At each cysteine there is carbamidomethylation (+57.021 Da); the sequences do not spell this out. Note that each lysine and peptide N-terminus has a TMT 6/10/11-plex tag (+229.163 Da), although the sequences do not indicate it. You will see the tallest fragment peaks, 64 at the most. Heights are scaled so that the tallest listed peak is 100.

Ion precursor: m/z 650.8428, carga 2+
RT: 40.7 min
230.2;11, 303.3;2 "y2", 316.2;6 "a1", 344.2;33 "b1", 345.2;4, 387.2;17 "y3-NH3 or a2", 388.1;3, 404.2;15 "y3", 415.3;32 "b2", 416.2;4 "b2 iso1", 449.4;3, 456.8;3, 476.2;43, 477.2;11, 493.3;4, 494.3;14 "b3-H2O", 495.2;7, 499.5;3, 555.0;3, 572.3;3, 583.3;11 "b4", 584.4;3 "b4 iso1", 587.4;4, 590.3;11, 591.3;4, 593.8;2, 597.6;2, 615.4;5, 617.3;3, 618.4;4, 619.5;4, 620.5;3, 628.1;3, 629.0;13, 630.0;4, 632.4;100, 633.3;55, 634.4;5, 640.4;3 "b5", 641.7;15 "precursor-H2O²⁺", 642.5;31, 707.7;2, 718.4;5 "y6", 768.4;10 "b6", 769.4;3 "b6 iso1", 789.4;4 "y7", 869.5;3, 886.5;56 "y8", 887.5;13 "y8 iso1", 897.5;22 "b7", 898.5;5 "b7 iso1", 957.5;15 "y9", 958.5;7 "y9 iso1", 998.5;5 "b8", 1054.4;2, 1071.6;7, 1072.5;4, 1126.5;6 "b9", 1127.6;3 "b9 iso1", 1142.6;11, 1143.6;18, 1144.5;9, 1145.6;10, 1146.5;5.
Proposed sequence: NAPAGQETQR
Confidence: 99%
Modifications: only the fixed ones | Theoretical neutral mass: 1299.6734 Da | Precursor error: -1.8 ppm | Bonds covered: 9 of 9 | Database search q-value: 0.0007 | Protein's organism: Homo sapiens | Order taken from the database: none

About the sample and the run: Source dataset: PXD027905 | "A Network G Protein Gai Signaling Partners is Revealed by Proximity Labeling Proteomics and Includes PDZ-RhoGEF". Derived from Homo sapiens. The digesting enzyme was trypsin. Mass spectrometer Orbitrap Fusion, fragmentation CID. Fragment masses are of low resolution, good to about 0.5 m/z.